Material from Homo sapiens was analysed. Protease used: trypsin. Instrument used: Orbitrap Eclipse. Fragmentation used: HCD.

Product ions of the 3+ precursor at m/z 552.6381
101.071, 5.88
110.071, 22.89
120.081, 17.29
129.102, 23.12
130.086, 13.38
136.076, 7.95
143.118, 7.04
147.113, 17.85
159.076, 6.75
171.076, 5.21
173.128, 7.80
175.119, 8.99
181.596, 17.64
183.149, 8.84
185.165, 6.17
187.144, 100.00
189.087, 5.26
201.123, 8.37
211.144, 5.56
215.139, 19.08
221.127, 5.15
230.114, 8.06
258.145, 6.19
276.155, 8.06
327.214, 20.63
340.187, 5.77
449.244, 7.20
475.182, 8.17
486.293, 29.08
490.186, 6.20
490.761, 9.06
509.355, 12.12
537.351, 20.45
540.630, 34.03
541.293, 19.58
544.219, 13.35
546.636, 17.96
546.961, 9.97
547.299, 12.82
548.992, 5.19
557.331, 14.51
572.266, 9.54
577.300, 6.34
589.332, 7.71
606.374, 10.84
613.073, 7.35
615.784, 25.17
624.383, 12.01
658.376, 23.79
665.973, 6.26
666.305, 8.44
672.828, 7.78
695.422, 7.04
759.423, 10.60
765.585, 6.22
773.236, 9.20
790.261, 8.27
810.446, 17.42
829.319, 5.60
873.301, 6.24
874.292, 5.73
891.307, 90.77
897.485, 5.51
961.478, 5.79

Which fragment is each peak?
y1-H2O = 129.102; y1-NH3 = 130.086; y1 = 147.113; y2-H2O = 258.145; y2 = 276.155; b3 = 327.214; internal PLE = 340.187; b9²⁺ = 449.244; y4 = 486.293; b10-H2O²⁺ = 490.761; a5 = 509.355; b5 = 537.351; precursor-H2O³⁺ = 546.636; precursor-NH3³⁺ = 546.961; precursor-NH3³⁺ 13C = 547.299; y5 = 557.331; b12-NH3²⁺ = 577.300; b6-H2O = 606.374; b6 = 624.383; y6 = 658.376; b7 = 695.422; y7 = 759.423; b8 = 810.446; b9 = 897.485; y9 = 961.478

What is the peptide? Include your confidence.
  RLGPISADSTTAPLEK | confident, 99%

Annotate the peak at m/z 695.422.
The peak at m/z 695.422 is b7: the first 7 residues (RLGPISA), charge 1+.

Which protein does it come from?
Tenascin-X (TNXB, P22105), residues 3431 to 3446.

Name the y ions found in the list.
y1, y2, y4, y5, y6, y7 and y9.

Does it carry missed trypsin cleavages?
Missed after R1; count 1.